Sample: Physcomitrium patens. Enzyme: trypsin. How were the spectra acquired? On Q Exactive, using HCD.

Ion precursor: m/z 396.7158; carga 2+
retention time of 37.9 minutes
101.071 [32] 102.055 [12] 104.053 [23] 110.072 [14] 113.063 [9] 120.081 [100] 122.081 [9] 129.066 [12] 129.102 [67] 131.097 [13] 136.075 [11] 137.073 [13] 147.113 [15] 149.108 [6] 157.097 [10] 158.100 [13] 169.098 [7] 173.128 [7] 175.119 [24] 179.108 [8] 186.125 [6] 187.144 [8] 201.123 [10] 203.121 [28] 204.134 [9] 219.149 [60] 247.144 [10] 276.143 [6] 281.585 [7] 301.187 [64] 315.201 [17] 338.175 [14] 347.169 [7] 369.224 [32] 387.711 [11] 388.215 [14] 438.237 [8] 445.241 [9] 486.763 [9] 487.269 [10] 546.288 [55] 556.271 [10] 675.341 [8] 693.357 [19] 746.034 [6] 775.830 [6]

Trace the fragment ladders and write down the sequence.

For the precursor at m/z 396.7158 in charge state 2+, the neutral mass is 791.417 Da.

y series, C-terminal end first, starting from the mass of water plus a proton (19.018):
y1 147.113: +128.095 = K
y2 204.134: +57.021 = G
y3 301.187: +97.053 = P
y4 388.215: +87.028 = S
y5 445.241: +57.026 = G
y6 546.288: +101.047 = T
y7 693.357: +147.069 = F
Gap between the last y ion and the whole peptide (MH+): 99.07 = V

Calculated mass 791.418 Da; matched peptide VFTGSPGK.

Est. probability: 99%
Annotation: 120.081 Imm-F, 129.102 y1-H2O, 147.113 y1, 186.125 y2-H2O, 204.134 y2, 219.149 a2, 247.144 b2, 301.187 y3, 338.175 y7-H2O++, 387.711 precursor-H2O++, 388.215 y4, 445.241 y5, 546.288 y6, 675.341 y7-H2O, 693.357 y7